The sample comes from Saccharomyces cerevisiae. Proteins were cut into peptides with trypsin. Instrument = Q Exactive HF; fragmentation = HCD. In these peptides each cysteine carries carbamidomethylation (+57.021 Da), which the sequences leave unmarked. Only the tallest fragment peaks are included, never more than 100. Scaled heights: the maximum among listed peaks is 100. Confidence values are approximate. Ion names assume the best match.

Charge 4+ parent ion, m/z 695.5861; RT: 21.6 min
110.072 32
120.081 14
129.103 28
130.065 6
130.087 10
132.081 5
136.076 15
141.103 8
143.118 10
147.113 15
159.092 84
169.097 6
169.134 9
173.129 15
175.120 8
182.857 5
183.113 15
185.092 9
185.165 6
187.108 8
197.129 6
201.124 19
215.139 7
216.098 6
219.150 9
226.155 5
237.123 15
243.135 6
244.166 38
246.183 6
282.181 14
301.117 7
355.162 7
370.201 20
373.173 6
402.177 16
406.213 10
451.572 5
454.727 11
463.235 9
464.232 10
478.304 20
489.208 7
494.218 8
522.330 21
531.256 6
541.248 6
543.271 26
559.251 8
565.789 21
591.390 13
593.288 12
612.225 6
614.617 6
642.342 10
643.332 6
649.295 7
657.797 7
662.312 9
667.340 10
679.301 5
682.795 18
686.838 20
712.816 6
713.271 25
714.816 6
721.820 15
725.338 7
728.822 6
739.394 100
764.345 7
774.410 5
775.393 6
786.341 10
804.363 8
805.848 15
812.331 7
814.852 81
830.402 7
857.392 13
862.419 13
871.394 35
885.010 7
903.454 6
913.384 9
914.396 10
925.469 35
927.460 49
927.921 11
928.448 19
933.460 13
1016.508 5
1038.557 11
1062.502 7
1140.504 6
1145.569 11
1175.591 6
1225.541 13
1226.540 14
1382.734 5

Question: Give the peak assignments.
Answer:
imm H 110.072
y1-H2O 129.103
y1-NH3 130.087
imm Y 136.076
y1 147.113
imm W 159.092
PV-CO internal 169.134
SP internal 185.092
PV internal 197.129
a2 237.123
y2 246.183
y6^2+ 370.201
b3 402.177
y3 406.213
y7-NH3^2+ 454.727
y7^2+ 463.235
b4 489.208
PVHC internal 494.218
y4 543.271
PVHCV internal 593.288
y5 642.342
b12^2+ 657.797
b13-H2O^2+ 712.816
b13^2+ 721.820
b6-NH3 725.338
y6 739.394
y13-NH3^2+ 775.393
b14^2+ 786.341
b15-H2O^2+ 805.848
b15^2+ 814.852
b16^2+ 871.394
y7 925.469
y16-H2O^2+ 933.460
y8 1038.557

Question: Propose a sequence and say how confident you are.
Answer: {"TYHSPRPGDDSTQEGILWPVHCVK": "99%"}